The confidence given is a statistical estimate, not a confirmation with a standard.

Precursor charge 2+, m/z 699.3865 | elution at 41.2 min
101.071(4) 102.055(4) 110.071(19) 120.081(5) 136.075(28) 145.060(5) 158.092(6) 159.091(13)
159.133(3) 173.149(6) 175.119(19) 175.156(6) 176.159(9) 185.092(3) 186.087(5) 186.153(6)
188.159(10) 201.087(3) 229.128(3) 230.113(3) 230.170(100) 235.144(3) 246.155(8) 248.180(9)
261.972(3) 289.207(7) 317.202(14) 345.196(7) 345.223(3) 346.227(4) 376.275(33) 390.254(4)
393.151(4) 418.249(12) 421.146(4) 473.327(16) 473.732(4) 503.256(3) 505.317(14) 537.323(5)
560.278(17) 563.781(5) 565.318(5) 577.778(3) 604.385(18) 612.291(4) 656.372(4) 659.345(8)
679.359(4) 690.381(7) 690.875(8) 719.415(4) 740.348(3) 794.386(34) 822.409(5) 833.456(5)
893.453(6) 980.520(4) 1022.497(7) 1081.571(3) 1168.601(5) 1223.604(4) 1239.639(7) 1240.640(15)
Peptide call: [TMT6plex]-STFNDVEK[TMT6plex]
Reliability: 99%
Modifications: a TMT 6/10/11-plex tag on the N-terminus and a TMT 6/10/11-plex tag on K8 | Theoretical neutral mass: 1396.7604 Da | Precursor mass error: -1.4 ppm | Share of listed intensity explained: 50% | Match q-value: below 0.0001 | Protein's organism: Mus musculus | Precursor neutral mass: 1396.758 Da | Stretches of unproven order: none
Annotation: 102.055 imm. E; 120.081 imm. F; 230.170 tag ion; 289.207 a1; 317.202 b1; 376.275 y1; 390.254 a2; 418.249 b2; 505.317 y2; 537.323 a3; 565.318 b3; 604.385 y3; 679.359 b4; 690.381 p-H2O(2+); 690.875 p-NH3(2+); 719.415 y4; 794.386 b5; 833.456 y5; 893.453 b6; 980.520 y6; 1022.497 b7; 1081.571 y7

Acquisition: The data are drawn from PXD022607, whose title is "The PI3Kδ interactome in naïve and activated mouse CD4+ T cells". The sample under study is from Mus musculus. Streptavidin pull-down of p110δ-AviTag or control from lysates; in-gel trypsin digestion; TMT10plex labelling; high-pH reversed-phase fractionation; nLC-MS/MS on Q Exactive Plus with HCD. The digesting enzyme was trypsin. Measured on Q Exactive Plus (HCD).